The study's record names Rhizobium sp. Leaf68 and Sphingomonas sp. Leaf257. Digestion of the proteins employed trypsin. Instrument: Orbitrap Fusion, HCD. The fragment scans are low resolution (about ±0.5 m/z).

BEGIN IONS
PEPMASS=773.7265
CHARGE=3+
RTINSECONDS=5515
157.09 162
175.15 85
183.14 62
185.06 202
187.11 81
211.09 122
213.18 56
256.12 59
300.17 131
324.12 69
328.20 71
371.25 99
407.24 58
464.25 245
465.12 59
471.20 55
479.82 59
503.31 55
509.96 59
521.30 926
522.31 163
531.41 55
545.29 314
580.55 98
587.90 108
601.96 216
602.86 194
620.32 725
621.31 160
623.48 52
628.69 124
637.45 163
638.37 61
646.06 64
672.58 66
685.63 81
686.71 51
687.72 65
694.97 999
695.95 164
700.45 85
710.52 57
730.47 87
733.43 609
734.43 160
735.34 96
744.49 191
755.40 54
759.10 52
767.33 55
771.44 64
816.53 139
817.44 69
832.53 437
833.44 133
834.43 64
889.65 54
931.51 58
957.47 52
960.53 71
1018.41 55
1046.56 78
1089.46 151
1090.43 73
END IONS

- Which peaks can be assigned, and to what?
  - y1, 175.15
- y3, 407.24
- y4, 464.25
- y5, 521.30
- y6, 620.32
- y7, 733.43
- y8, 832.53
- y9, 931.51
- y10, 1046.56
- b2, 185.06
- b3, 256.12
- b4, 371.25
- b10, 960.53
- b11, 1089.46
- b11^2, 545.29
- b12^2, 601.96
- b13^2, 637.45
- b14^2, 694.97
- b15^2, 744.49
- y5-H2O, 503.31
- y1-H2O or a2, 157.09
- y4 iso1, 465.12
- y5 iso1, 522.31
- y6 iso1, 621.31
- y7 iso1, 734.43
- y8 iso1, 833.44
- b11 iso1, 1090.43

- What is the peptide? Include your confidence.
  ALADAGM[Oxidation]KADEIADVVLVGGMTR - confident, 99%

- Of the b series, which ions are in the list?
  b2, b3, b4, b10, b11, b12, b13, b14 and b15.

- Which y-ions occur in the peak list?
  y1, y3, y4, y5, y6, y7, y8, y9 and y10.

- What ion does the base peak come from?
  For m/z 694.97, the assignment is b14^2: the first 14 residues (ALADAGMKADEIAD), charge 2+.